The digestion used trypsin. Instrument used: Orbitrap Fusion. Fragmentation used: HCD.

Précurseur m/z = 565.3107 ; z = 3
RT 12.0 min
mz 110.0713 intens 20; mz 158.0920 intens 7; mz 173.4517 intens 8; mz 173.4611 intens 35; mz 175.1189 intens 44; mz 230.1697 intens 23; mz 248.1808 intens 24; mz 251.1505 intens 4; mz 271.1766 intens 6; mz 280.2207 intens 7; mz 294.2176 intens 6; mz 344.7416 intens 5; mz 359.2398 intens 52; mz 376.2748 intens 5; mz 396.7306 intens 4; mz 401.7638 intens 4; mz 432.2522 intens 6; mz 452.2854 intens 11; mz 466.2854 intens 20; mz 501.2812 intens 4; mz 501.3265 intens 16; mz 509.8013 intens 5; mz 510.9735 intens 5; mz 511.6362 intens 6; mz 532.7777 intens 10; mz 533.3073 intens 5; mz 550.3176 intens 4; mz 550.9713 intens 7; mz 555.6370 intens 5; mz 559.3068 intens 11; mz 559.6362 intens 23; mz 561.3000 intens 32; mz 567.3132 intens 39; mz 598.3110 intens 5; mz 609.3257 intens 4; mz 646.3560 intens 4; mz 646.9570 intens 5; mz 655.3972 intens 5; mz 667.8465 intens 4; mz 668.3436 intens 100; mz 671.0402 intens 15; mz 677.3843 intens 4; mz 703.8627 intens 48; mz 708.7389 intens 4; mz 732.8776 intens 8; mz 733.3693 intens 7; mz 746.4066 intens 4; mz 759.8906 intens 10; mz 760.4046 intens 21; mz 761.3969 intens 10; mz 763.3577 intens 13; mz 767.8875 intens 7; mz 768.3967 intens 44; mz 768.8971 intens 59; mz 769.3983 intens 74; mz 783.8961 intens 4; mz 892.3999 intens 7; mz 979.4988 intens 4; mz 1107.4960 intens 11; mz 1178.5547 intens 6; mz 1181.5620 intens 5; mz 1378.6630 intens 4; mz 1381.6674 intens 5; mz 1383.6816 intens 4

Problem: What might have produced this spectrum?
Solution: (tmt)-K(tmt)TNESDSDALR
P(correct): 99%

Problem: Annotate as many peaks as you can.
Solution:
  158.0920 y1-NH3
  175.1189 y1
  230.1697 whole tag
  271.1766 y2-NH3
  294.2176 b1 2+
  344.7416 b2 2+
  359.2398 y3
  401.7638 b3 2+
  466.2854 b4 2+
  509.8013 b5 2+
  559.3068 precursor-H2O 3+
  559.6362 precursor-NH3 3+
  561.3000 y5
  567.3132 b6 2+
  668.3436 b8 2+
  703.8627 b9 2+
  760.4046 b10 2+
  763.3577 y7
  892.3999 y8
  1107.4960 y10

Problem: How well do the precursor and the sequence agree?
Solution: The calculated m/z comes out at 565.3089, for an error of +3.2 ppm.

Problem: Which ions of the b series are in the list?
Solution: b1, b2, b3, b4, b5, b6, b8, b9 and b10.

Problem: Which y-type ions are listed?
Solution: y1, y3, y5, y7, y8 and y10.

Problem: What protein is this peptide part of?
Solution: Leucine-rich repeat and coiled-coil domain-containing protein 1 (LRRCC1, Q9C099), residues 803 to 813.